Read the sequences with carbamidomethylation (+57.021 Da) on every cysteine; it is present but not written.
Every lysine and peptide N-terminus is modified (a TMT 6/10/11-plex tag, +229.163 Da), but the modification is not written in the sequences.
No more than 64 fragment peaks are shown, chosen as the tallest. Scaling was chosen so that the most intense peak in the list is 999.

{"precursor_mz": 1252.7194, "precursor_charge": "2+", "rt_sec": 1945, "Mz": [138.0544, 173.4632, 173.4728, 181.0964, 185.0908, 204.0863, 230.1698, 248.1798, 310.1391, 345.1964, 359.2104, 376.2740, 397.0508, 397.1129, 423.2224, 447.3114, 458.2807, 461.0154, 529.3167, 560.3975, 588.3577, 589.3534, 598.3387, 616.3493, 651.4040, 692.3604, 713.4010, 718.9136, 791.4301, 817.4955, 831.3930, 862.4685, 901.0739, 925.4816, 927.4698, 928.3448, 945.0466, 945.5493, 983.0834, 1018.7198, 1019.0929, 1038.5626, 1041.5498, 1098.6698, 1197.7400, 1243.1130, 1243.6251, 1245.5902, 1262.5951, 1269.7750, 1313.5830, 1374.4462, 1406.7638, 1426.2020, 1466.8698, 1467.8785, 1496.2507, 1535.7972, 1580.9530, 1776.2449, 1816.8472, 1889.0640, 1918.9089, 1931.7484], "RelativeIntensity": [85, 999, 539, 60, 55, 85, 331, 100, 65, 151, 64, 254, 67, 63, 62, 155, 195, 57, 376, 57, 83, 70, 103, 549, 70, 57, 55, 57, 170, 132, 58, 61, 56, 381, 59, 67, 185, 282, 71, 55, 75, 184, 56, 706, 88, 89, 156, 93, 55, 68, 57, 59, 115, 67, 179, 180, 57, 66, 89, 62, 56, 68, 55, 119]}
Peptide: DLASPPDLPTAVPAIQELAK - near certain
Formula: C108[13C]8H192N24[15N]2O34 | Calculated mass: 2503.4303 Da | Precursor error: -2.4 ppm | Explained intensity: 53% | Backbone bonds with an ion: 13 of 19 | Species: Chaetomium thermophilum | Neutral mass: 2503.424 Da | Order taken from the database: P6-D7, P9-A11, P13-I15, Q16-E17
Labelled peaks:
1098.6698: y8
616.3493: b4
925.4816: b7
529.3167: b3
230.1698: tag ion
945.5493: y16++ iso1
376.2740: y1
458.2807: b2
945.0466: y16++
1038.5626: b8
1467.8785: y12 iso1
1466.8698: y12
447.3114: y2
345.1964: b1
817.4955: y5
1406.7638: b12
598.3387: b4-H2O
1197.7400: y9
588.3577: a4
310.1391: int PPD
423.2224: int PPDL
560.3975: y3
185.0908: int SP
713.4010: b5

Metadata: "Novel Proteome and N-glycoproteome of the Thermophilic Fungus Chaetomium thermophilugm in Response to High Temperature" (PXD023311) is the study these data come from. Sample organism: Thermochaetoides thermophila. Recorded for this sample: strain: CGMCC 3.17990; material: mycelium; medium: CCM medium; time: 3 days growth; temperature: 30, 50 and 55 °C mixed in one TMT set; fraction: 4. The enzyme used for digestion was trypsin. The measurements used Q Exactive Plus as the mass spectrometer and HCD for fragmentation.